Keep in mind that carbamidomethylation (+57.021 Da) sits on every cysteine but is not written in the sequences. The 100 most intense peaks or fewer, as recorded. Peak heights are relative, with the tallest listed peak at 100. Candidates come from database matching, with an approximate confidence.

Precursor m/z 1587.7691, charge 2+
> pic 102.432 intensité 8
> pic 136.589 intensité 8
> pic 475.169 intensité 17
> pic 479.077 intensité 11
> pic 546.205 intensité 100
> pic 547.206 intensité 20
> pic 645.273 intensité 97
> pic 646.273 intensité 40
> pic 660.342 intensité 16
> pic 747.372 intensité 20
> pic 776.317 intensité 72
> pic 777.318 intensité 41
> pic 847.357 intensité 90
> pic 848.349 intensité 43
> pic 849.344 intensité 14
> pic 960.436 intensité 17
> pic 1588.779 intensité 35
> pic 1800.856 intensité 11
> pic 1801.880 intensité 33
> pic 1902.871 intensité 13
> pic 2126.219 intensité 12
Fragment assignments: 475.17 = b4, 546.21 = b5, 547.21 = b5 isotope, 645.27 = b6, 646.27 = b6 isotope, 660.34 = y6, 747.37 = y7, 776.32 = b7, 777.32 = b7 isotope, 847.36 = b8, 960.44 = b9
ID: (+26.02)-MGMEAVMALLEATPDTPACVVTLSGNQSVR [about even, 40%]; else anything else [about even, 60%]

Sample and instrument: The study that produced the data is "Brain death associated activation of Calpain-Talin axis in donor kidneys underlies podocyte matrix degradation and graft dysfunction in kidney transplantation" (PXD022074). The sample was obtained from Homo sapiens. Proteins were subjected to digestion with trypsin. Spectrometer: Q Exactive HF.